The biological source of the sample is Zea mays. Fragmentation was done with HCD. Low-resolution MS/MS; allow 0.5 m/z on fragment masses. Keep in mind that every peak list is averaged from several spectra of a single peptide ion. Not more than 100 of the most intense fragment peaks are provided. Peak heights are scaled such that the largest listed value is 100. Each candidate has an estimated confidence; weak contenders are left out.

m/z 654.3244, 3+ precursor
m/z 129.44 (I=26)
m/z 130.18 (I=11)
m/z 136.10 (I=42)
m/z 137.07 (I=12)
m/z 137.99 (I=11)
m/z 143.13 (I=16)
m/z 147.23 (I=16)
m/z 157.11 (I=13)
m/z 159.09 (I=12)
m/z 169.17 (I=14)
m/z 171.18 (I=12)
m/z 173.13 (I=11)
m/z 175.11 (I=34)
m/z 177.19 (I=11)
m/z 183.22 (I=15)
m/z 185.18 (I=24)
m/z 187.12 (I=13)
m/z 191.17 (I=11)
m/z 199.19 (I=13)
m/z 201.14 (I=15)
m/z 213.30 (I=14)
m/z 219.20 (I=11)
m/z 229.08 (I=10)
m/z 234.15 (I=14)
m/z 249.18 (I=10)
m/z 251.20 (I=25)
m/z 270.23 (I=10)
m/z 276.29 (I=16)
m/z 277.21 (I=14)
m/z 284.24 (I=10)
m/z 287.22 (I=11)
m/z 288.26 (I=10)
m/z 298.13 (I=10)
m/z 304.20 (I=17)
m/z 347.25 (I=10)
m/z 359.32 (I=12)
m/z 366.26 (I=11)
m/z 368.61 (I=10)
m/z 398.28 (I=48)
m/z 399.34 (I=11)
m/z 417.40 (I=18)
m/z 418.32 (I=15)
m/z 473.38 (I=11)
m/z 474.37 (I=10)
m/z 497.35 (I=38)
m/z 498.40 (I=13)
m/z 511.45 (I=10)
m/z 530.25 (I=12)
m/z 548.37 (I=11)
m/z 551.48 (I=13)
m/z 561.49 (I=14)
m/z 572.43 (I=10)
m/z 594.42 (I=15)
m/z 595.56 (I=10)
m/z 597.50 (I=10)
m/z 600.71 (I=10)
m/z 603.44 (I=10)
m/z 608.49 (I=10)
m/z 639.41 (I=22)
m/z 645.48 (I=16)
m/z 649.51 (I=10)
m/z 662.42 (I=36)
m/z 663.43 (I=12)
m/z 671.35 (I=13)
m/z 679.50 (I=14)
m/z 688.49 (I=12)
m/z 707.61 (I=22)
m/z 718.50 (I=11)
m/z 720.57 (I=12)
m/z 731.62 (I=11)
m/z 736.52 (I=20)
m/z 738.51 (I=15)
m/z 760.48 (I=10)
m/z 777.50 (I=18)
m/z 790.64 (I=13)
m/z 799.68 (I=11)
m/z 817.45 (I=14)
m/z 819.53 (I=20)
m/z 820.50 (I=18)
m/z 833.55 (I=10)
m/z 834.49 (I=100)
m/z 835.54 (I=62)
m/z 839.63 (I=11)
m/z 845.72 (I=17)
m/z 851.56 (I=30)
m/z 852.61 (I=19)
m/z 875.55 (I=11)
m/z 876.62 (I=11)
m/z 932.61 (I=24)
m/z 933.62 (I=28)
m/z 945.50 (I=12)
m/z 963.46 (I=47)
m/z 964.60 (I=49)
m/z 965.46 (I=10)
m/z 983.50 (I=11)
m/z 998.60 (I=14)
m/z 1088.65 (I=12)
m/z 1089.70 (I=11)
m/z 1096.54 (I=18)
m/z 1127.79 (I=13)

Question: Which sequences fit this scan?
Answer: IHFVPISGFEGDNMIER
P(correct): 0.99

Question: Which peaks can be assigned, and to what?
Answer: 834.49 is y(7)+, 835.54 is y(7)+ iso1, 398.28 is b(3)+, 963.46 is y(8)+, 497.35 is b(4)+, 662.42 is y(5)+, 175.11 is y(1)+, 851.56 is b(8)+, 251.20 is b(2)+, 707.61 is b(13)++ or b(6)+, 852.61 is b(8)+ iso1, 417.40 is y(3)+ or b(8)-H2O++, 777.50 is y(6)+, 304.20 is y(2)+, 594.42 is b(5)+, 679.50 is a(6)+, 998.60 is b(9)+, 817.45 is y(7)-NH3+, 498.40 is b(4)+ iso1, 663.43 is y(5)+ iso1, 287.22 is y(2)-NH3+, 548.37 is y(4)+, 833.55 is b(8)-H2O+, 249.18 is b(4)++

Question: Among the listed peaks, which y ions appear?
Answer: y1, y2, y4, y5, y6, y7 and y8.